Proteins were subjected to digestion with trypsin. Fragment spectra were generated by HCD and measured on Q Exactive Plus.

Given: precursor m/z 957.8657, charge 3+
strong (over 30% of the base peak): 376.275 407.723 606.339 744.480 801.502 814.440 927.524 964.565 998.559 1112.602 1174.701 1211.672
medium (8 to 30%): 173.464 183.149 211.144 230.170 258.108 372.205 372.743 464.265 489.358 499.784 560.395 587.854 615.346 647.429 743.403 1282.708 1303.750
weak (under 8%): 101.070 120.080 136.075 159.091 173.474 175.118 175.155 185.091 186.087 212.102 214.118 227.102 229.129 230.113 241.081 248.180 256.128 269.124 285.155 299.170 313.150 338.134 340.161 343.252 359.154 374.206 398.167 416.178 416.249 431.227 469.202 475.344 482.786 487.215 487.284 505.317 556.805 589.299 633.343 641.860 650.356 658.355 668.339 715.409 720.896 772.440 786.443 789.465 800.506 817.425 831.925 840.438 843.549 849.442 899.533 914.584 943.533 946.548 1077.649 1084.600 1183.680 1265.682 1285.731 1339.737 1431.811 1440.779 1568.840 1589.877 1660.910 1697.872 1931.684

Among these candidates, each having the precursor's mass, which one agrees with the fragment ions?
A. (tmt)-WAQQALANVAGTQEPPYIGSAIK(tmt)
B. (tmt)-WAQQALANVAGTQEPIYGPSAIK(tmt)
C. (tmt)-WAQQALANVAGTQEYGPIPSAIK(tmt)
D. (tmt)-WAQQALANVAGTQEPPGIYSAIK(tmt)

Choice B ((tmt)-WAQQALANVAGTQEPIYGPSAIK(tmt)).

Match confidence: 0.99
Peak annotations: 376.275 [y1], 489.358 [y2], 560.395 [y3], 647.429 [y4], 744.480 [y5], 372.743 [y5^2], 801.502 [y6], 964.565 [y7], 482.786 [y7^2], 1077.649 [y8], 1174.701 [y9], 587.854 [y9^2], 1303.750 [y10], 1431.811 [y11], 1589.877 [y13], 1660.910 [y14], 416.249 [b1], 487.284 [b2], 615.346 [b3], 743.403 [b4], 814.440 [b5], 927.524 [b6], 998.559 [b7], 1112.602 [b8], 1211.672 [b9], 1282.708 [b10], 1339.737 [b11], 1440.779 [b12], 1568.840 [b13], 1697.872 [b14], 946.548 [y7-H2O], 1285.731 [y10-H2O], 1265.682 [b10-NH3], 715.409 [a4], 786.443 [a5], 899.533 [a6], 1183.680 [a9], 183.149 [int. PI-CO], 185.091 [int. PS], 186.087 [int. AN], 211.144 [int. PI], 212.102 [int. TQ-H2O], 214.118 [int. NV], 227.102 [int. EP], 230.113 [int. TQ], 256.128 [int. PSA], 258.108 [int. QE], 285.155 [int. ANV], 299.170 [int. LAN], 313.150 [int. GPSA], 359.154 [int. TQE], 374.206 [int. PIY], 416.178 [int. GTQE], 431.227 [int. PIYG], 101.070 [imm(Q)], 136.075 [imm(Y)], 159.091 [imm(W)], 230.170 [whole tag]